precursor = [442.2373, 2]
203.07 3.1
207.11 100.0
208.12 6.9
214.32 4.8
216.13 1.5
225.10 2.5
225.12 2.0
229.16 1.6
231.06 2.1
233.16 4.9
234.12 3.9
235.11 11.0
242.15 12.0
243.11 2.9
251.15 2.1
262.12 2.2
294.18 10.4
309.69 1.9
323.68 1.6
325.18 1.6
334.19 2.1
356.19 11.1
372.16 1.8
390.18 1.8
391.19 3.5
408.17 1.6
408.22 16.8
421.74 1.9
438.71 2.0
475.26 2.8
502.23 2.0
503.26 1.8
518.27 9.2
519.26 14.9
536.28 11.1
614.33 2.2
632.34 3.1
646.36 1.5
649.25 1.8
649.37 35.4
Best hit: SFLQNFK
How sure: good, 95%
Not ruled out: nothing close
PTMs: none; Calculated monoisotopic mass: 882.4600 Da; Mass error: +0.1 ppm; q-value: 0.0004; Organism: Rattus norvegicus; Precursor neutral mass: 882.460 Da; Order not shown by the fragments: S1-F2, F6-K7
Interpreted peaks: 207.11 -> a2; 649.37 -> y5; 408.22 -> y3; 519.26 -> y4-NH3; 242.15 -> internal LQ; 356.19 -> internal LQN; 536.28 -> y4; 235.11 -> b2; 294.18 -> y2; 518.27 -> y4-H2O; 391.19 -> y3-NH3; 632.34 -> y5-NH3; 243.11 -> internal QN; 262.12 -> internal NF; 503.26 -> internal FLQN

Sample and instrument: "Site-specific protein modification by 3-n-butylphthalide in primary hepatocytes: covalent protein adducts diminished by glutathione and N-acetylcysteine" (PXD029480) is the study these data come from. Sampled organism(s): Rattus norvegicus. Primary rat hepatocyte proteins digested and analysed by LC-MS/MS on a Q Exactive HF-X to identify 3-OH-NBP-modified Cys, Lys and Ser sites. The digesting enzyme was trypsin. MS instrument: Q Exactive HF-X.